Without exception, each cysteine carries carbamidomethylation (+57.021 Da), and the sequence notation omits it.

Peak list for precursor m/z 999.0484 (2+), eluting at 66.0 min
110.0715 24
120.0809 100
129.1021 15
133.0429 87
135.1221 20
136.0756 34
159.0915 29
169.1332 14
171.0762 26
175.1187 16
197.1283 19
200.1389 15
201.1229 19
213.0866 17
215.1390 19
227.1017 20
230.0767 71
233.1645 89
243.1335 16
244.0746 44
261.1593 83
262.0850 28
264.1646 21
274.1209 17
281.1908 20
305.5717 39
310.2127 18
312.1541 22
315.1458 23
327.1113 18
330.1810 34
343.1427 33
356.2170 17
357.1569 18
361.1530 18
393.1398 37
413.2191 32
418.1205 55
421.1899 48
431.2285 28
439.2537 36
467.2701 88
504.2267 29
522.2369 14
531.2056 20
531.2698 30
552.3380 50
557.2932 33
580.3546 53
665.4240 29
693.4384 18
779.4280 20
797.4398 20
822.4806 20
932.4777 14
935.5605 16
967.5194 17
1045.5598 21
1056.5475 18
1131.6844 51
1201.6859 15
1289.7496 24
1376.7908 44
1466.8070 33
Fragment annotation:
ion	m/z
y2	281.1908
y3	467.2701
y4	580.3546
y5	693.4384
y6	822.4806
y7	935.5605
y9	1131.6844
y11	1289.7496
y12	1376.7908
b2	261.1593
b3	421.1899
b4	522.2369
y1-H2O	135.1221
y2-NH3	264.1646
b4-H2O	504.2267
a2	233.1645
int. PVI	310.2127
int. CTV-H2O	343.1427
int. IEI	356.2170
int. CTV	361.1530
int. PVIE	439.2537
int. PVIEI	552.3380
int. PVIEII	665.4240
imm. F	120.0809
imm. C(cam)	133.0429
imm. W	159.0915
Putative peptide: FLCTVSGTPVIEIIWQK(+6.02), very high, 99%
Molecular formula: C87[13C]6H147N21O25S
Calculated mass: 1996.0799 Da
Intensity explained: 52%
Cleavages seen: 12 of 16
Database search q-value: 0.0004
Source protein: Titin (Ttn, A2ASS6)
Residues: 4458-4474
Species: Mus musculus
Precursor neutral mass: 1996.082 Da

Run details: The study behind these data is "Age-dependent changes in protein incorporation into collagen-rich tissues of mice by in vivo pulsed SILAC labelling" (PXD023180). Origin (species): Mus musculus. Recorded for this sample: treatment: pulsed SILAC heavy lysine diet. Digestion was done with trypsin. Fragmentation used: HCD.